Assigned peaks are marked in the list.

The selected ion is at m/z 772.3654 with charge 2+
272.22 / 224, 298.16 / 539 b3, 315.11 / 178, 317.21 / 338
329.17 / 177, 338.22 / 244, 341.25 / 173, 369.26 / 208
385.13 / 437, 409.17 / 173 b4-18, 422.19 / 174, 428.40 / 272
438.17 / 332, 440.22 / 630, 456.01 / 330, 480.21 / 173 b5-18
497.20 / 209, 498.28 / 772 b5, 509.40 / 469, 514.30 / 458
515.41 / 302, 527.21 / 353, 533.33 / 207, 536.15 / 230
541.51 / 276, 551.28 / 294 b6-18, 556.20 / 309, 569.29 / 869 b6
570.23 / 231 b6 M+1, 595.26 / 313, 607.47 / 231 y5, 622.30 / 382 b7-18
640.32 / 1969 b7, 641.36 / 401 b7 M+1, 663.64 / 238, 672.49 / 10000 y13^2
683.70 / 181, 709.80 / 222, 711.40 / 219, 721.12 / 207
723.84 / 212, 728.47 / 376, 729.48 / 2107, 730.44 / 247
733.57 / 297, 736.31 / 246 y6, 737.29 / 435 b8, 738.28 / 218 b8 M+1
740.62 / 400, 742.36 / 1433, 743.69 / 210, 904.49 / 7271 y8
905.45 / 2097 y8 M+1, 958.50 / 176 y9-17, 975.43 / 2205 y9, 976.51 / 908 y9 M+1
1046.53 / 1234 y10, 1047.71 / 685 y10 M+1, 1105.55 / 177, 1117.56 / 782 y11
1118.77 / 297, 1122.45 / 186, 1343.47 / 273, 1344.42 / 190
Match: AEPEAAAPAEETTTR
How sure: confident
Runners-up: none close
Formula: C63H102N18O27
Monoisotopic mass: 1542.7162 Da
Mass error: +0.0 ppm
Intensity explained: 69%
Bonds covered: 9 of 14
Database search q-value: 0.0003
Protein match: Salt stress root protein RS1 (LOC123077887, A0A3B6GU98)
Residues: 137-151

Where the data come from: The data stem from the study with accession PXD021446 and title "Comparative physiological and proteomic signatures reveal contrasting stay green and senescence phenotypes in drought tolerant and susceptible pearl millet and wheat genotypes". Species listed for the study: Triticum aestivum and [Pennisetum] glaucum subsp. monodii. Conditions of this sample: extract: total protein, SDS-PAGE pre-fractionated, in-gel tryptic digest. The protease here was trypsin. The peptide ions were fragmented by CID; the mass spectrometer was LTQ Orbitrap Elite. Fragment m/z values are accurate only to about 0.5.